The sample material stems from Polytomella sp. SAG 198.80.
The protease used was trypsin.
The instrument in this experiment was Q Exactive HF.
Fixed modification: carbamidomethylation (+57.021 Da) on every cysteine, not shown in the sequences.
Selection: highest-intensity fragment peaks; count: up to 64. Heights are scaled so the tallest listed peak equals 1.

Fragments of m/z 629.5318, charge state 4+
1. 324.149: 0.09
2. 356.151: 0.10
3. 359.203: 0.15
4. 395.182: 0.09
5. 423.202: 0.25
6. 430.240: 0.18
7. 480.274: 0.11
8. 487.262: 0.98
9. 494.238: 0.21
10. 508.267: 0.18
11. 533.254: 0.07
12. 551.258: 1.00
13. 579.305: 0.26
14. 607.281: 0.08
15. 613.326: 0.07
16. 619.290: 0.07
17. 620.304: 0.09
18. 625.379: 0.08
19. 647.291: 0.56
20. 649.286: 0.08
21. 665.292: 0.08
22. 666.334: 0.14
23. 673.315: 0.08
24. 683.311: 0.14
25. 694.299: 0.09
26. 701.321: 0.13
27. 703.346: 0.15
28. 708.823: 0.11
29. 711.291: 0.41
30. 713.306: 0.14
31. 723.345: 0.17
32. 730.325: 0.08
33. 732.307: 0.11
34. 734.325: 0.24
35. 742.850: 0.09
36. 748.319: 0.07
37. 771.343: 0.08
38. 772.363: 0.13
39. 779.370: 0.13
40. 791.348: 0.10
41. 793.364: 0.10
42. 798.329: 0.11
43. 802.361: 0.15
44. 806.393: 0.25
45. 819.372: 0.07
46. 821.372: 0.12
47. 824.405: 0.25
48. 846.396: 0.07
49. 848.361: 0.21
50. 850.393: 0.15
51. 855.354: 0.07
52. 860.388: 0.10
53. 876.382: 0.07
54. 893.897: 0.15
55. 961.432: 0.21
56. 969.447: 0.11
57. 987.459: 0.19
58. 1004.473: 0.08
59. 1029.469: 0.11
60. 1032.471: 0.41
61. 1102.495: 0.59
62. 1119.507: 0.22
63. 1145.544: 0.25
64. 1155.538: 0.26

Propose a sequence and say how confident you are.
LAWHASGTYDKNTGTGGSCGATM(ox)R
Probability: 0.99

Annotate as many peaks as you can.
324.15 [y(6)-CH4SO 2+], 356.15 [y(6) 2+], 359.20 [y(3)-CH4SO], 395.18 [internal AWH], 423.20 [y(3)], 430.24 [y(4)-CH4SO], 480.27 [a(4)], 487.26 [y(5)-CH4SO], 494.24 [y(4)], 508.27 [b(4)], 533.25 [y(5)-H2O], 551.26 [y(5)], 579.31 [b(5)], 607.28 [b(11)-NH3 2+], 647.29 [y(6)-CH4SO], 666.33 [b(6)], 711.29 [y(6)], 723.35 [b(7)], 734.33 [y(7)-CH4SO], 742.85 [b(14)-H2O 2+], 791.35 [y(8)-CH4SO], 793.36 [b(15)-H2O 2+], 798.33 [y(7)], 806.39 [b(8)-H2O], 824.41 [b(8)], 850.39 [b(17)-H2O 2+], 855.35 [y(8)], 893.90 [b(18)-H2O 2+], 969.45 [b(9)-H2O], 987.46 [b(9)], 1102.50 [b(10)]

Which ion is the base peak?
The peak at m/z 551.258 is y(5): the last 5 residues (GATMR), charge 1+.

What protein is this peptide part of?
Cytochrome c peroxidase, mitochondrial (PPAR00522_LOCUS15961, A0A7S0V7B4, Polytomella parva), residues 136 to 159.

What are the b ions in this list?
b4, b5, b6, b7, b8, b9 and b10.